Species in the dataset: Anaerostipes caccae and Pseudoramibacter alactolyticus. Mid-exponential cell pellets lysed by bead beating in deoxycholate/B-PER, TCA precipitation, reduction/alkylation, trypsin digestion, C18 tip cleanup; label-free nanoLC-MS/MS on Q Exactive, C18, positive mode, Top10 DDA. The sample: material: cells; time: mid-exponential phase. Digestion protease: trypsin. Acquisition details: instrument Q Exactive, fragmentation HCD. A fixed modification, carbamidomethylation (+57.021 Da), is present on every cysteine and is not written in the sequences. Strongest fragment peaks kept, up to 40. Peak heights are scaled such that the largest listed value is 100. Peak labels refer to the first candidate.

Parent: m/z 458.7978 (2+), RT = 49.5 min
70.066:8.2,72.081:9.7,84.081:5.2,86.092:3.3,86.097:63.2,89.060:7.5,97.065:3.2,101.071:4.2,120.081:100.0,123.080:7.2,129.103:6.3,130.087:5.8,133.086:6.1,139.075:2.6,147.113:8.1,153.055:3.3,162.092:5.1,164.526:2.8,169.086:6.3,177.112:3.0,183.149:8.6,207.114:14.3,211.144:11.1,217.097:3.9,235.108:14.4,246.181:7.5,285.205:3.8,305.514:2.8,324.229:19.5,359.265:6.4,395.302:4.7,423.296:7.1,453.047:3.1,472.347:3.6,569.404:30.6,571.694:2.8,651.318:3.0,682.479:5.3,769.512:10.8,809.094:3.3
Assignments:
m/z 147.113: y1
m/z 246.181: y2
m/z 359.265: y3
m/z 472.347: y4
m/z 569.404: y5
m/z 285.205: y5++
m/z 682.479: y6
m/z 769.512: y7
m/z 235.108: b2
m/z 129.103: y1-H2O
m/z 130.087: y1-NH3
m/z 217.097: b2-H2O
m/z 207.114: a2
m/z 183.149: int LP-CO
m/z 211.144: int LP
m/z 324.229: int LPL
m/z 423.296: int PLLV
m/z 70.066: imm(P)
m/z 72.081: imm(V)
m/z 84.081: imm(K-NH3)
m/z 86.097: imm(L/I)
m/z 120.081: imm(F)
Putative peptide: FSLPLLVK 99%
Modifications: none
Elemental formula: C46H77N9O10
Theoretical neutral mass: 915.5793 Da
Matched intensity: 83%
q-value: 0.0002
Taxon: Anaerostipes caccae